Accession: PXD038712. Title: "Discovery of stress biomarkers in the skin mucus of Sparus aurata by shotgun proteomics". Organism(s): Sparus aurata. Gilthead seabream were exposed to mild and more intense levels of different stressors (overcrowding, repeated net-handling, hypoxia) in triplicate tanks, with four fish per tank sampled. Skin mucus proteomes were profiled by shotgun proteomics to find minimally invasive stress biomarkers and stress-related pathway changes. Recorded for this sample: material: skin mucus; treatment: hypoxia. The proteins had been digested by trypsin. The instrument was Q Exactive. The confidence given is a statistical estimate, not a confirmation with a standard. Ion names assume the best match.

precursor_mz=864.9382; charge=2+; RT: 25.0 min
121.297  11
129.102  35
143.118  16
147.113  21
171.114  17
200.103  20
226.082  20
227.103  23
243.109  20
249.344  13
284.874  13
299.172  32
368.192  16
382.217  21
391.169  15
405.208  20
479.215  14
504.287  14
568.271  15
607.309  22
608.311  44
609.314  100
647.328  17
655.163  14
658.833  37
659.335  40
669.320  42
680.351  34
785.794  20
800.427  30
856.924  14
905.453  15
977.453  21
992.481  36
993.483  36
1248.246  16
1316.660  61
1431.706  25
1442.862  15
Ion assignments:
  147.113 y1 +K
  405.208 y4 +SGN
  568.271 y5 +Y
  669.320 y6 +T
  905.453 y8 +HV
  992.481 y9 +S
  1316.660 y12 +PNI
  658.833 y12++
  171.114 b2 +VA
  299.172 b3 +Q
  129.102 y1-H2O
  143.118 a2
  659.335 y12++ M+1
  993.483 y9 M+1
Assignment: VAQNPNISHVTYSGNK (99%)
PTMs: none
Theoretical neutral mass: 1727.8591 Da
Precursor mass error: +1.6 ppm
Protein's organism: Sparus aurata
Neutral mass: 1727.862 Da
Residues the ladder does not order: V1-A2, P5-I7, H9-V10, S13-N15